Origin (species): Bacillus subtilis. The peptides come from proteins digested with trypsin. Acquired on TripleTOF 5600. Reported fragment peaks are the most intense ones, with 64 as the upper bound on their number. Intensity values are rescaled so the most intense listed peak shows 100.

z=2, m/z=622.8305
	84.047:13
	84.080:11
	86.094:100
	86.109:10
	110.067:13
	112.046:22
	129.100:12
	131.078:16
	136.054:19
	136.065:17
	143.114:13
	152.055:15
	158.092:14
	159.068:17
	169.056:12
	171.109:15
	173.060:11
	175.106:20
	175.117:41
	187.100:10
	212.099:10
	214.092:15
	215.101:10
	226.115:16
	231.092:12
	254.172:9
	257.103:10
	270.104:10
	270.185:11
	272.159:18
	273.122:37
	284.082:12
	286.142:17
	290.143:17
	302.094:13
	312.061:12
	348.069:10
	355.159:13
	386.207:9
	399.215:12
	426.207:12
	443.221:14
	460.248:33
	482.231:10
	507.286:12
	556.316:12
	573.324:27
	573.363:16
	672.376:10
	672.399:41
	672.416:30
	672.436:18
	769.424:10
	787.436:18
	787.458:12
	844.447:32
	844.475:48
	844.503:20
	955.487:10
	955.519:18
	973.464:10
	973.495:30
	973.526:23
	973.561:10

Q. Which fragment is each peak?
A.
175.12	y1 +R
290.14	y2 +D
460.25	y4 +GI
573.32	y5 +L
672.40	y6 +V
787.44	y7 +D
844.45	y8 +G
973.50	y9 +E
272.16	b3 +TGL
955.52	b10
158.09	y1-17
273.12	y2-17
386.21	y3-17
443.22	y4-17
556.32	y5-17
769.42	y7-18
955.49	y9-18
215.10	internal DV
302.09	internal EGD
86.09	imm L/I

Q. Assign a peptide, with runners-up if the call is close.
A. TGLEGDVLGIDR 99%

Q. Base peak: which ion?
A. m/z: 86.094 | Ion: imm L/I | Description: the immonium ion of leucine or isoleucine

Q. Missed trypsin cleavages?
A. Count: 0.